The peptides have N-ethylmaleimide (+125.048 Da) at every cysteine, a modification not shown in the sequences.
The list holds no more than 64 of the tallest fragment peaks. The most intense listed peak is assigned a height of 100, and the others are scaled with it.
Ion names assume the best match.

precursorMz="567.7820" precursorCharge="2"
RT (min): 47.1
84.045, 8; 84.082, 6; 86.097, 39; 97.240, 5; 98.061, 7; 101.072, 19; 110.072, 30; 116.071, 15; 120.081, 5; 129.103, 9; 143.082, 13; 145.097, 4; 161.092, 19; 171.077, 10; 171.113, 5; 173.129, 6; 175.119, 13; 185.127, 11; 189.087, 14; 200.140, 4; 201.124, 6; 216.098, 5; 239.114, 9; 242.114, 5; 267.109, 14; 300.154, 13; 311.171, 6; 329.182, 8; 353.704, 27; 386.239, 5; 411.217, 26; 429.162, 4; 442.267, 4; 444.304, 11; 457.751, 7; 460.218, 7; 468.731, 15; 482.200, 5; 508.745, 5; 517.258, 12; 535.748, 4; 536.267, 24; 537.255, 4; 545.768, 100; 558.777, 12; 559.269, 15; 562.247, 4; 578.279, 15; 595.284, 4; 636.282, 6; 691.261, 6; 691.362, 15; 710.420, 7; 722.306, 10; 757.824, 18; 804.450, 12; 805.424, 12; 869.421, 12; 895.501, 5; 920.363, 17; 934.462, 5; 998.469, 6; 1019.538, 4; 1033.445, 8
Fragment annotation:
| m/z | ion |
|---|---|
| 86.097 | imm L/I |
| 120.081 | imm F |
| 171.113 | a2 |
| 175.119 | y1 |
| 353.704 | y5 2+ |
| 411.217 | y6 2+ |
| 429.162 | b4 |
| 444.304 | y3 |
| 460.218 | y7-NH3 2+ |
| 468.731 | y7 2+ |
| 508.745 | y8-NH3 2+ |
| 517.258 | y8 2+ |
| 558.777 | precursor-H2O 2+ |
| 559.269 | precursor-NH3 2+ |
| 691.261 | b6 |
Hits:
- TPDDFDRLR, near certain, 99%
Modifications: none
Monoisotopic mass: 1133.5465 Da
Share of listed intensity explained: 27%
Backbone bonds with an ion: 6 of 8
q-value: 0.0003
Neutral mass: 1133.549 Da
Order not fixed by the main ion series: F5-D6, R7-L8
Probably co-isolated: LSQLLTSNEK, 2+, precursor 566.82. Ions: b2 201.124, b3 329.182, b4 442.267, y5 578.279, y6 691.362, y7 804.450, y9 1019.538

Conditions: The biological material was derived from Drosophila melanogaster. Sample conditions: strain: S2R+; material: cells; silac mix: Hakai knockdown (heavy) vs lacZ control knockdown (light), forward. Peptides were generated by digestion with trypsin. Spectra were acquired by HCD fragmentation; the instrument was Q Exactive Plus.